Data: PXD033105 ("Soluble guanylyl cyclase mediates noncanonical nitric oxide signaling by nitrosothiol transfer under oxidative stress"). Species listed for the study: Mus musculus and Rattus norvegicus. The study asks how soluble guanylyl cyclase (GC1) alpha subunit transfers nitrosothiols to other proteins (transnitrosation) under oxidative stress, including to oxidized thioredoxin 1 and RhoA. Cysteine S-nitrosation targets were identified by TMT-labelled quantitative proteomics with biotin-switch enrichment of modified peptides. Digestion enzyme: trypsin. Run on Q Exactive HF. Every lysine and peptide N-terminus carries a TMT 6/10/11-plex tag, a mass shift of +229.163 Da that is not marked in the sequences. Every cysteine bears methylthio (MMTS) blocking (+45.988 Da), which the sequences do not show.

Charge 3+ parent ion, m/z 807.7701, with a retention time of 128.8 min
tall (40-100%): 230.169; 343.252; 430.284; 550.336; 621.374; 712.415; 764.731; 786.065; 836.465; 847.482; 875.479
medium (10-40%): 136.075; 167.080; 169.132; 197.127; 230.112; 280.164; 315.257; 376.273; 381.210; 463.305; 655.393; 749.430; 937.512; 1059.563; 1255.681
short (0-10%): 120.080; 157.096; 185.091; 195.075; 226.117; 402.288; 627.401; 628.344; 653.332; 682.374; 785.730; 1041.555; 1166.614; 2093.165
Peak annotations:
m/z 376.273: y1+ +K
m/z 463.305: y2+ +S
m/z 550.336: y3+ +S
m/z 621.374: y4+ +A
m/z 749.430: y5+ +Q
m/z 836.465: y6+ +S
m/z 937.512: y7+ +T
m/z 1166.614: y9+ +TQ
m/z 343.252: b1+ +L
m/z 430.284: b2+ +S
m/z 655.393: b4+ +PQ
m/z 712.415: b5+ +G
m/z 875.479: b6+ +Y
m/z 1059.563: b8+ +PS
m/z 1255.681: b10+ +PV
m/z 1041.555: b8-H2O+
m/z 315.257: a1+
m/z 402.288: a2+
m/z 627.401: a4+
m/z 847.482: a6+
m/z 157.096: int. SP-CO
m/z 167.080: int. SP-H2O
m/z 169.132: int. PV-CO
m/z 185.091: int. SP
m/z 197.127: int. PV
m/z 226.117: int. PQ
m/z 230.112: int. TQ
m/z 381.210: int. PSPV
m/z 136.075: immonium Y
m/z 230.169: whole tag
Call: LSPQGYPSPVTQTSQASSK
ID confidence: very high
Could also be: n/a
PTMs: only the fixed ones
Backbone bonds with an ion: 14 of 18
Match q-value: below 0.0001
Protein match: Transcription factor GATA-4 (Gata4, P46152)
Organism: Rattus norvegicus
Measured neutral mass: 2420.288 Da